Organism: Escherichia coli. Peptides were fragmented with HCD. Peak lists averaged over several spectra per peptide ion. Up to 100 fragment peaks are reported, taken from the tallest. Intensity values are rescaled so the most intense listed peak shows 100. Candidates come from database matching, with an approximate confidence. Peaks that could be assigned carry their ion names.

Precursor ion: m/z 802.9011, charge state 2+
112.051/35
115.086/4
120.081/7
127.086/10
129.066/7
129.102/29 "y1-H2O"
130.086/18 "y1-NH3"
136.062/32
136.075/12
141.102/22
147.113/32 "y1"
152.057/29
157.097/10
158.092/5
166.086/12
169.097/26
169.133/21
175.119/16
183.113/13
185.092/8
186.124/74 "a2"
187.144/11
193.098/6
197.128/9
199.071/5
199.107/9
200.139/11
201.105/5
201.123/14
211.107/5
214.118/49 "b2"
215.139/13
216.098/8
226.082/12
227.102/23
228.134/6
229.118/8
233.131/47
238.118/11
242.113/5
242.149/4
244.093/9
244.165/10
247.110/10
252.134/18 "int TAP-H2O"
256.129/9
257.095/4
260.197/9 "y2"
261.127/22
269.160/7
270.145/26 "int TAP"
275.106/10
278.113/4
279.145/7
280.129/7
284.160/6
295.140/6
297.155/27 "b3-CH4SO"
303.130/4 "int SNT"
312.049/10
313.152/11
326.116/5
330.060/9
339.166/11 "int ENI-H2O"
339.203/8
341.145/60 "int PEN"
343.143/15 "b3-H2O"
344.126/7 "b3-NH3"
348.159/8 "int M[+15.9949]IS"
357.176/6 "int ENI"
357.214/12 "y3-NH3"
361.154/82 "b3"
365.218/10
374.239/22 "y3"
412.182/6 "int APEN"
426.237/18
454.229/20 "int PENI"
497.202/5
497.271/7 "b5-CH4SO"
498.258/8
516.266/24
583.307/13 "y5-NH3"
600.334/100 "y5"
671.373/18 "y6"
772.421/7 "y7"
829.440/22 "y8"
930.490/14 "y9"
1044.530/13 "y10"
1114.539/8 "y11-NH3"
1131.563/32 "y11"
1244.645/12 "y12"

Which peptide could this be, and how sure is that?
  NVM[+15.9949]ISNTGTAPENIK	near certain

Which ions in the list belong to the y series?
y1, y2, y3, y5, y6, y7, y8, y9, y10, y11 and y12.

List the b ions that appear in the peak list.
b2 and b3.